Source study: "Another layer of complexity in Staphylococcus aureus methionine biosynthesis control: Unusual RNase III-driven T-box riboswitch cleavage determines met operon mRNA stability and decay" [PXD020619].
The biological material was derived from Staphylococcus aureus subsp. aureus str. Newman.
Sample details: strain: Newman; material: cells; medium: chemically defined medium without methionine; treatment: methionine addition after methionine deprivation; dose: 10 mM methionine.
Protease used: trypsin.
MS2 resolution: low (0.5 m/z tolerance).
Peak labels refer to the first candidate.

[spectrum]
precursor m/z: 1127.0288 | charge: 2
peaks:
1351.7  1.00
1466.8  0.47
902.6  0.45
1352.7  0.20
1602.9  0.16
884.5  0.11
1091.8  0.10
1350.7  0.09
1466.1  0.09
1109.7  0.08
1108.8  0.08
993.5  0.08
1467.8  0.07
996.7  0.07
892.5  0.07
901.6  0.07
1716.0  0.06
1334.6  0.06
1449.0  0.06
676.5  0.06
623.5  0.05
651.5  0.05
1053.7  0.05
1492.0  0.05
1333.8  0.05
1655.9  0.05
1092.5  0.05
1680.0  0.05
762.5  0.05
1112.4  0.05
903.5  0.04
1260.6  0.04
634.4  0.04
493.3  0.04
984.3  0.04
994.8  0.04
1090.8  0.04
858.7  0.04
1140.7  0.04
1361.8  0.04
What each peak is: 623.5 a5; 634.4 b5-NH3; 651.5 b5; 676.5 y5; 858.7 y14^2; 884.5 b7-H2O; 892.5 y7; 902.6 b7; 903.5 b7+i; 993.5 y8; 996.7 y16^2; 1053.7 y17^2; 1140.7 y9; 1260.6 b10; 1351.7 y11; 1352.7 y11+i; 1361.8 b11; 1449.0 b12; 1466.8 y12; 1467.8 y12+i; 1602.9 y13; 1716.0 y14
What it could be:
  FNFELK(+8)DPNFTSEENMFK(+8) (confident, 99%)
PTMs: a heavy SILAC label on K6 and a heavy SILAC label on K18
Elemental formula: C90[13C]12H145N19[15N]4O32S
Theoretical neutral mass: 2252.0431 Da
Cleavages seen: 11 of 17
Taxon: Staphylococcus aureus
Observed mass: 2252.043 Da